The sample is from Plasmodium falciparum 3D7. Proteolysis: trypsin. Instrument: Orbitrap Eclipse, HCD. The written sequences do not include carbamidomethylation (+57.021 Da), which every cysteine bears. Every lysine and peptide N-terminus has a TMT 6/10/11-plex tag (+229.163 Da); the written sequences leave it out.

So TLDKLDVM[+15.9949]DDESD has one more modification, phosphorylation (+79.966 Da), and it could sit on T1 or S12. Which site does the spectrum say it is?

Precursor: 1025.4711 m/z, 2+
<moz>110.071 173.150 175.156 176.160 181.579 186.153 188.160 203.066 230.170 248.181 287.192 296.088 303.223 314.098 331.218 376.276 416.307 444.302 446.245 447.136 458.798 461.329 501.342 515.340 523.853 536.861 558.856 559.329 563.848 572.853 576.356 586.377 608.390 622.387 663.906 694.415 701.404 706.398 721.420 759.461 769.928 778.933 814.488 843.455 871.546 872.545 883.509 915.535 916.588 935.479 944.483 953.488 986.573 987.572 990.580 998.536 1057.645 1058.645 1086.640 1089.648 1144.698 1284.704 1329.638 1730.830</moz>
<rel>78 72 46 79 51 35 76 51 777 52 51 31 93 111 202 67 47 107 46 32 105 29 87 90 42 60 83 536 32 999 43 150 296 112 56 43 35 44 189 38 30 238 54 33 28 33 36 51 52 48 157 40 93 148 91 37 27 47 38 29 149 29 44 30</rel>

Localization to S12 is in line with b1 at 331.218, b3 at 559.329 and b6^2 at 572.853; localization to T1 is not. Modified at S12: TLDKLDVM[+15.9949]DDES[+79.9663]D.

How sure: 0.99
Annotation:
331.218 → b1
444.302 → b2
559.329 → b3
916.588 → b4
1144.698 → b6
572.853 → b6^2
622.387 → b7^2
203.066 → y2-H3PO4
447.136 → y4-H3PO4
563.848 → b6-H2O^2
303.223 → a1
416.307 → a2
586.377 → internal LDK
701.404 → internal DKLD
230.170 → whole tag